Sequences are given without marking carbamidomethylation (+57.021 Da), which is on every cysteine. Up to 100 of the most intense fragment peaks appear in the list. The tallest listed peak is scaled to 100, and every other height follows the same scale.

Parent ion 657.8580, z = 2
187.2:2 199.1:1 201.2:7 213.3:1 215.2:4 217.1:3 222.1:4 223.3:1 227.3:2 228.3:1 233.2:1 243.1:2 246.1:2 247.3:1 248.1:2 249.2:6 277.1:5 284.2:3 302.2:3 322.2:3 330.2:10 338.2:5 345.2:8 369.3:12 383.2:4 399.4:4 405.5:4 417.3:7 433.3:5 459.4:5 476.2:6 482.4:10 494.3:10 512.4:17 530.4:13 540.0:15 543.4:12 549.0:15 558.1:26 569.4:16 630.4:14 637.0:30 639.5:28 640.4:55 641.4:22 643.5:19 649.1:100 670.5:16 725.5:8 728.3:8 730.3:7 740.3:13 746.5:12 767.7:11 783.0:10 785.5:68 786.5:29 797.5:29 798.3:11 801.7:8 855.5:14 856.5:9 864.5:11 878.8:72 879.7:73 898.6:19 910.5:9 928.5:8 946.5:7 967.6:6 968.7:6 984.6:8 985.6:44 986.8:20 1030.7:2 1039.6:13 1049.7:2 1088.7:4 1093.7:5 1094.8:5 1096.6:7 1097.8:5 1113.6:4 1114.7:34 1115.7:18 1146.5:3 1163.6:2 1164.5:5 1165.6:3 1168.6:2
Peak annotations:
mz,ion
222.1,y(2)
369.3,y(3)
482.4,y(4)
569.4,y(5)
670.5,y(6)
785.5,y(7)
898.6,y(8)
985.6,y(9)
1114.7,y(10)
558.1,y(10)++
201.2,b(2)
330.2,b(3)
417.3,b(4)
530.4,b(5)
746.5,b(7)
946.5,b(9)
1093.7,b(10)
1164.5,b(11)
967.6,y(9)-H2O
1096.6,y(10)-H2O
549.0,y(10)-H2O++
399.4,b(4)-H2O
512.4,b(5)-H2O
728.3,b(7)-H2O
928.5,b(9)-H2O
1146.5,b(11)-H2O
302.2,a(3)
649.1,prec-H2O++
786.5,y(7) 13C
986.8,y(9) 13C
1115.7,y(10) 13C
1165.6,b(11) 13C
Assignment: SLESLDTSLFAK(+4.03)
Confidence: confident
Modified residues: a SILAC label on K12
Chemical formula: C58H91[2H]4N13O21
Error: -0.2 ppm
Share of listed intensity explained: 47%
Backbone bonds with an ion: 10 of 11
Species: Homo sapiens
Measured neutral mass: 1313.701 Da
Order not shown by the fragments: S1-L2

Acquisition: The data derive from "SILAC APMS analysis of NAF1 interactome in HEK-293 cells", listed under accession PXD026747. The biological material was derived from Homo sapiens. Sample details: strain: Flp-In T-REx 293; material: cells; time: 3 h induction. Protein cleavage by trypsin. For these measurements the instrument was LTQ Orbitrap Elite. Fragment m/z values are accurate only to about 0.5.